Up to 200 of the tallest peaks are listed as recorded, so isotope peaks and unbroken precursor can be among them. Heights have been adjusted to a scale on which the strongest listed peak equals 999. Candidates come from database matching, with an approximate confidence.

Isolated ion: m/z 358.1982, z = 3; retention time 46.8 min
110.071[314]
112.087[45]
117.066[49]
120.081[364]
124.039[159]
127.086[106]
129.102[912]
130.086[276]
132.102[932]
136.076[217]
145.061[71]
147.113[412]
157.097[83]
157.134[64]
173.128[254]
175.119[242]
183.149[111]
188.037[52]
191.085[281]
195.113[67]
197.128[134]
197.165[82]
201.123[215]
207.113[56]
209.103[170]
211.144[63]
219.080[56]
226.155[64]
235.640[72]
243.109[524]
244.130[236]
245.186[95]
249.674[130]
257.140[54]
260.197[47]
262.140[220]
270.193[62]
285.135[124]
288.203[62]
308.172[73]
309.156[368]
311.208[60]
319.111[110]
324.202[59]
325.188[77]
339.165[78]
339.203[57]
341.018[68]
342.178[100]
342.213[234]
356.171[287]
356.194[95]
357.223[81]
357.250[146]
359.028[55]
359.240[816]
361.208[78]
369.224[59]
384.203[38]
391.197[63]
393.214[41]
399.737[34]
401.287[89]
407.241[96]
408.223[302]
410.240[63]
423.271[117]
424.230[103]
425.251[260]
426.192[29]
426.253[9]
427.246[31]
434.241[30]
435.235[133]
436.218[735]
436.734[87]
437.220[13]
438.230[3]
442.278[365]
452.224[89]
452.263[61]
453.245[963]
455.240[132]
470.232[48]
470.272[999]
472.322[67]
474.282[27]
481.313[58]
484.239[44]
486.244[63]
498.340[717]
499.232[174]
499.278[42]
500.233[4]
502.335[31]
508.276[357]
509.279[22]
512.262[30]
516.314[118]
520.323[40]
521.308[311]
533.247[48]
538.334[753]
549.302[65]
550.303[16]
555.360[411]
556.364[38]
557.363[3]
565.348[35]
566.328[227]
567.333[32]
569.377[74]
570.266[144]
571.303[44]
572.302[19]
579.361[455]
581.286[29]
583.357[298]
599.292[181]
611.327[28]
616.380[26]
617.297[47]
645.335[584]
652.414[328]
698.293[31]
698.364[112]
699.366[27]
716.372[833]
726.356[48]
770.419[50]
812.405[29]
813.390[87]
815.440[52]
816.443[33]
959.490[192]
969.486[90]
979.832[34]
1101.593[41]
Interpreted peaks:
  129.10 y1-H2O
  716.37 y6
  645.34 y5
  147.11 y1
  120.08 Imm-F
  508.28 y4
  110.07 Imm-H
  408.22 y7^2
  356.17 int. AHF
  130.09 y1-NH3
  173.13 a2
  244.13 y2-H2O
  262.14 y2
  201.12 b2
  959.49 y9
  499.23 int. HFVD
  455.24 int. VAHF
  698.36 y6-H2O
  436.73 y8^2
  361.21 y3
  308.17 int. VAH
  410.24 b5-H2O
  339.20 b4-H2O
  815.44 y7
  384.20 int. HFV
  816.44 y7 iso1
  699.37 y6-H2O iso1
  509.28 y4 iso1
  500.23 int. HFVD iso1
Best match: ISGVAHFVDK (99%)
Modified residues: none | Molecular formula: C49H77N13O14 | Calculated mass: 1071.5713 Da | Intensity explained: 29% | Bonds covered: 9 of 9 | Order not fixed by the main ion series: none

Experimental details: Digestion: trypsin. Instrument for these spectra: Orbitrap Exploris 480.